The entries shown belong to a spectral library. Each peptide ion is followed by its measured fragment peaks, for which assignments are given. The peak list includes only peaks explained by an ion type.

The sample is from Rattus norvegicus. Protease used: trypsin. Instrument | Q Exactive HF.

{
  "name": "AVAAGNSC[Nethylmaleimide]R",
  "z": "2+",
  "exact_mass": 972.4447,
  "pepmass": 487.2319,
  "mz": [72.0814, 112.0870, 143.1176, 157.1079, 158.0919, 171.1124, 175.1187, 200.1019, 242.1483, 604.2537, 661.2697, 732.3009, 803.3448],
  "y": [0.56, 0.15, 1.00, 0.08, 0.05, 0.64, 0.48, 0.11, 0.15, 0.04, 0.25, 0.21, 0.42],
  "label": ["imm. V", "imm. R-NH3", "a2+", "y1-H2O+", "y1-NH3+", "b2+", "y1+", "int. AAG", "b3+", "y4+", "y5+", "y6+", "y7+"]
}
ID confidence: near certain